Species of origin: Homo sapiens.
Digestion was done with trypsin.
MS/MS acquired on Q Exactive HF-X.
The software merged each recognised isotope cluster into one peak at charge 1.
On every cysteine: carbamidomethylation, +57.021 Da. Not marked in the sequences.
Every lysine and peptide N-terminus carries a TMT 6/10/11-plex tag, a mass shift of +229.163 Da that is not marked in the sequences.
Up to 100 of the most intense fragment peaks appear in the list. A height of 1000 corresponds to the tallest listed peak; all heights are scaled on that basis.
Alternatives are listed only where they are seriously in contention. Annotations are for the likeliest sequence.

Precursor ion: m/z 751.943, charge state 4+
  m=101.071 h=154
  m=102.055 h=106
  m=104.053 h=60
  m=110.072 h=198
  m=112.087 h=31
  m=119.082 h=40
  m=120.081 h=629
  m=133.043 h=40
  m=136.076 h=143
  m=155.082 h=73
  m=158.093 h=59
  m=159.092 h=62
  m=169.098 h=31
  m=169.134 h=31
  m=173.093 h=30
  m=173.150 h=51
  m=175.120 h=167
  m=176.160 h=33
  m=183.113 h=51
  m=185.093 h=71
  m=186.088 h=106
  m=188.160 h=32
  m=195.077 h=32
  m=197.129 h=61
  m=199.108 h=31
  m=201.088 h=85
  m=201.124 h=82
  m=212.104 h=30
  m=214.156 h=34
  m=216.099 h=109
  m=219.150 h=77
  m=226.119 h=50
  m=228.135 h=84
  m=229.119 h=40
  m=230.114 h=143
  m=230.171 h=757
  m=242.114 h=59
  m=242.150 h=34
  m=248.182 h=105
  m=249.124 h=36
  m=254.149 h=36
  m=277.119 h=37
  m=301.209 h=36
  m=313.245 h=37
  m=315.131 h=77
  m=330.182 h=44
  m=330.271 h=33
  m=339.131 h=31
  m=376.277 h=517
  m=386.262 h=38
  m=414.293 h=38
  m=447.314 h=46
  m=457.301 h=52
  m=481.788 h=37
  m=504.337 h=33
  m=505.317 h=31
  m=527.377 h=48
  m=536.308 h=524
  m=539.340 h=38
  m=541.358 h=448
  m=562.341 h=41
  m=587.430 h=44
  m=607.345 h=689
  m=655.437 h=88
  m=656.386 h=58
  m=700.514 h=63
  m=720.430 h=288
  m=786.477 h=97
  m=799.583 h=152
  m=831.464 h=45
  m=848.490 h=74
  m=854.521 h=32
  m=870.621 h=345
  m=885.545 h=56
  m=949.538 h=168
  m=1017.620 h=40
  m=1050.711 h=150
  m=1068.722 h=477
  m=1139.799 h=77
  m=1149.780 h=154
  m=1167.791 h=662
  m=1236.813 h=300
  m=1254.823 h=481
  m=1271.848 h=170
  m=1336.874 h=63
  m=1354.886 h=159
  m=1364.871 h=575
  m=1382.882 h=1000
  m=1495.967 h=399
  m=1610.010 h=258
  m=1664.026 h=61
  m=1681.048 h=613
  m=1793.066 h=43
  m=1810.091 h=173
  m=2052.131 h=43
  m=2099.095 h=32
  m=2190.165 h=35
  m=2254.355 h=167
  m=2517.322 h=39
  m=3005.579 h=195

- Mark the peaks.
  {"immonium Q": 101.07, "immonium E": 102.06, "immonium F": 120.08, "immonium C(cam)": 133.04, "internal NA-CO": 158.09, "internal AP": 169.10, "internal AE-CO": 173.09, "internal TV-H2O": 183.11, "internal NA": 186.09, "internal PT": 199.11, "internal AE": 201.09, "internal TV": 201.12, "internal TQ-H2O": 212.10, "internal QI-CO": 214.16, "internal SQ": 216.10, "internal IN": 228.14, "internal TQ": 230.11, "whole tag": 230.17, "internal QI": 242.15, "internal EF-CO": 249.12, "internal EF": 277.12, "internal NAE": 315.13, "y1": 376.28, "y2": 536.31, "b1": 587.43, "y3": 607.35, "b2": 700.51, "y4": 720.43, "b3": 799.58, "y5-NH3": 831.46, "y5": 848.49, "b4": 870.62, "y6": 949.54, "b6-H2O": 1050.71, "b6": 1068.72, "a7": 1139.80, "b7-H2O": 1149.78, "b7": 1167.79, "b8-H2O": 1236.81, "b8": 1254.82, "a9": 1354.89, "b9-H2O": 1364.87, "b9": 1382.88, "b10": 1495.97, "b11": 1610.01, "b12-NH3": 1664.03, "b12": 1681.05, "b13-NH3": 1793.07, "b13": 1810.09}

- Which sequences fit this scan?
  KIVAPTVSQINAEFVTQLACK
How sure: almost certain

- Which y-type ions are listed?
  y1, y2, y3, y4, y5 and y6.

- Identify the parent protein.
  RNA helicase aquarius (AQR, O60306), residues 9 to 29.

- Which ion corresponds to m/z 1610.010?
  Peak m/z 1610.010 -> b11: the first 11 residues (KIVAPTVSQIN), charge 1+.

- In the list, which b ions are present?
  b1, b2, b3, b4, b6, b7, b8, b9, b10, b11, b12 and b13.